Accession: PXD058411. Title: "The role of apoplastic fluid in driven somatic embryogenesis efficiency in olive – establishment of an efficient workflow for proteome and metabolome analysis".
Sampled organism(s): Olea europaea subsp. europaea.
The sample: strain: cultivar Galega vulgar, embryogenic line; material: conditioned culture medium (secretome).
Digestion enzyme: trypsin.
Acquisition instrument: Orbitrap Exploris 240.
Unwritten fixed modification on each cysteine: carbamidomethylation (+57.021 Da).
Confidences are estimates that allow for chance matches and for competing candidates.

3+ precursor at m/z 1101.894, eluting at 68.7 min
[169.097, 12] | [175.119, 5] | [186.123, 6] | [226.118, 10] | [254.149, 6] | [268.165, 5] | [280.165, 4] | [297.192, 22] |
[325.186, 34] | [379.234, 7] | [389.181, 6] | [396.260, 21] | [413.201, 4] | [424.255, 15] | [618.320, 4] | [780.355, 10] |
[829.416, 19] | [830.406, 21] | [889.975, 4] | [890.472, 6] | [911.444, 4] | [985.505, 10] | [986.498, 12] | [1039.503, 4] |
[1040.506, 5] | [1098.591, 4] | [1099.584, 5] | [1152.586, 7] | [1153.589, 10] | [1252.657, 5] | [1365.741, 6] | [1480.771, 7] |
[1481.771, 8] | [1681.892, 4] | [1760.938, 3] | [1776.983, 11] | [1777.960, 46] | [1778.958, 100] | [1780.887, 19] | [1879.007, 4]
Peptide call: IYDPYQPTLQALGGSNIELMLGVPNSDLQR via the M+1 peak (prob. 0.20); else IYDPYQPTLQALGGSNIELMLGVPN(+0.98)SDLQR (prob. 0.15); else IYDPYQPTLQALGGSN(+0.98)IELMLGVPNSDLQR (prob. 0.15)
Measured neutral mass: 3302.660 Da (M+1 peak)
Assignments for the leading candidate: 175.119 [y1], 618.320 [y5], 829.416 [y7], 985.505 [y9], 1098.591 [y10], 780.355 [b6]